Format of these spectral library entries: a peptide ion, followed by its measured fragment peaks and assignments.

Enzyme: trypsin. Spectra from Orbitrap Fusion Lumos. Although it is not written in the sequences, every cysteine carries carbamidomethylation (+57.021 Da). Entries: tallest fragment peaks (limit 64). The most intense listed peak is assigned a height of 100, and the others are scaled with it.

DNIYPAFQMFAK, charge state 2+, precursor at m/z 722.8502
m/z 101.070: 4 "imm(Q)"
m/z 115.086: 5
m/z 120.080: 6 "imm(F)"
m/z 136.075: 9 "imm(Y)"
m/z 147.112: 5 "y1"
m/z 169.097: 4 "internal PA"
m/z 175.118: 6
m/z 185.055: 6
m/z 198.123: 5
m/z 202.082: 8 "a2"
m/z 212.066: 8 "b2-H2O"
m/z 213.049: 7 "b2-NH3"
m/z 226.119: 11
m/z 230.077: 100 "b2"
m/z 249.159: 3
m/z 255.145: 6
m/z 260.197: 4
m/z 272.171: 10
m/z 276.135: 3 "internal FQ"
m/z 298.139: 9
m/z 315.164: 13 "a3"
m/z 333.191: 3
m/z 341.144: 6
m/z 343.161: 25 "b3"
m/z 347.173: 3 "internal AFQ"
m/z 359.205: 5
m/z 365.218: 4 "y3"
m/z 407.173: 3 "internal FQM"
m/z 438.199: 6
m/z 444.221: 17 "internal PAFQ"
m/z 461.197: 3
m/z 463.220: 3
m/z 470.245: 6 "y8++"
m/z 473.246: 5
m/z 494.297: 5
m/z 496.257: 8 "y4"
m/z 575.264: 8 "internal PAFQM"
m/z 607.289: 4 "y5-NH3"
m/z 620.316: 4
m/z 624.320: 3 "y5"
m/z 707.344: 9
m/z 729.355: 5
m/z 738.322: 5
m/z 771.386: 12 "y6"
m/z 793.371: 3
m/z 821.394: 5
m/z 842.419: 5 "y7"
m/z 861.386: 3
m/z 878.409: 20
m/z 931.429: 7 "b8-H2O"
m/z 939.473: 62 "y8"
m/z 1007.450: 15
m/z 1008.466: 6
m/z 1044.516: 5
m/z 1102.537: 19 "y9"
m/z 1104.471: 4
m/z 1122.478: 32
m/z 1232.533: 5
m/z 1233.517: 8
m/z 1250.540: 14
m/z 1312.549: 5
m/z 1330.571: 11
m/z 1347.585: 34
m/z 1426.633: 5
Reliability: near certain, 99%

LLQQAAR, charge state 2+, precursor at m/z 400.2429
m/z 101.071: 9 "imm(Q)"
m/z 101.076: 1
m/z 103.684: 1
m/z 109.165: 1
m/z 110.071: 16
m/z 112.086: 2 "imm(R-NH3)"
m/z 115.086: 2
m/z 116.070: 2
m/z 119.358: 2
m/z 120.080: 3
m/z 123.543: 1
m/z 127.940: 1
m/z 129.065: 4
m/z 129.102: 8
m/z 130.086: 2
m/z 131.117: 2
m/z 136.075: 2
m/z 147.112: 6
m/z 158.092: 7 "y1-NH3"
m/z 166.061: 3
m/z 175.119: 22 "y1"
m/z 181.921: 2
m/z 199.160: 4
m/z 199.180: 52 "a2"
m/z 217.936: 2
m/z 225.121: 3
m/z 226.153: 3
m/z 227.175: 7 "b2"
m/z 227.690: 2
m/z 229.128: 5 "y2-NH3"
m/z 235.119: 4
m/z 239.113: 2
m/z 240.096: 7
m/z 242.149: 4 "internal LQ"
m/z 244.165: 12
m/z 246.154: 9 "y2"
m/z 251.149: 3
m/z 270.132: 6
m/z 300.166: 3 "y3-NH3"
m/z 309.660: 4
m/z 311.134: 9
m/z 317.193: 18 "y3"
m/z 321.909: 2
m/z 338.182: 4
m/z 350.216: 2
m/z 363.172: 2
m/z 372.184: 4
m/z 382.173: 3
m/z 427.243: 5 "y4-H2O"
m/z 428.225: 8 "y4-NH3"
m/z 445.251: 35 "y4"
m/z 481.256: 2
m/z 486.020: 3
m/z 509.245: 3
m/z 538.266: 4
m/z 555.297: 43
m/z 556.284: 29 "y5-NH3"
m/z 573.309: 100 "y5"
m/z 686.391: 26 "y6"
m/z 731.390: 3
Reliability: near certain, 99%

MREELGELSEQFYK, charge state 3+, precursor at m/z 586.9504
m/z 102.055: 9 "imm(E)"
m/z 120.081: 6 "imm(F)"
m/z 129.102: 10 "y1-H2O"
m/z 130.086: 6 "y1-NH3"
m/z 136.076: 5 "imm(Y)"
m/z 147.113: 13 "y1"
m/z 170.045: 3
m/z 187.071: 7 "internal GE"
m/z 189.086: 3 "internal SE-CO"
m/z 197.128: 2
m/z 199.107: 3
m/z 201.123: 3 "internal LS"
m/z 203.117: 3
m/z 217.081: 5 "internal SE"
m/z 226.118: 6
m/z 227.102: 10
m/z 240.098: 3 "internal EQ-H2O"
m/z 251.121: 5
m/z 258.109: 3 "internal EQ"
m/z 261.155: 11
m/z 279.116: 3
m/z 310.175: 14 "y2"
m/z 312.155: 3
m/z 316.166: 4
m/z 326.170: 6
m/z 345.139: 10 "internal SEQ"
m/z 355.160: 4
m/z 360.225: 11
m/z 391.232: 2
m/z 409.197: 3
m/z 440.215: 3 "y3-NH3"
m/z 441.201: 7
m/z 457.242: 9 "y3"
m/z 458.234: 4
m/z 483.222: 2
m/z 492.209: 7 "internal SEQF"
m/z 518.239: 5 "a4"
m/z 546.233: 29 "b4"
m/z 567.294: 2 "y4-H2O"
m/z 568.278: 7 "y4-NH3"
m/z 569.293: 5
m/z 585.303: 9 "y4"
m/z 631.321: 5 "a5"
m/z 652.304: 8
m/z 659.317: 17 "b5"
m/z 688.342: 4 "a6"
m/z 696.331: 5 "y5-H2O"
m/z 714.346: 17 "y5"
m/z 716.337: 35 "b6"
m/z 732.299: 2
m/z 780.351: 4
m/z 781.371: 3
m/z 783.367: 5 "y6-H2O"
m/z 801.377: 67 "y6"
m/z 817.384: 20 "a7"
m/z 845.380: 100 "b7"
m/z 893.442: 3
m/z 894.445: 5
m/z 896.437: 4
m/z 914.459: 22 "y7"
m/z 930.481: 3
m/z 958.462: 6 "b8"
m/z 1100.515: 3 "y9"
m/z 1172.625: 57
Reliability: near certain, 99%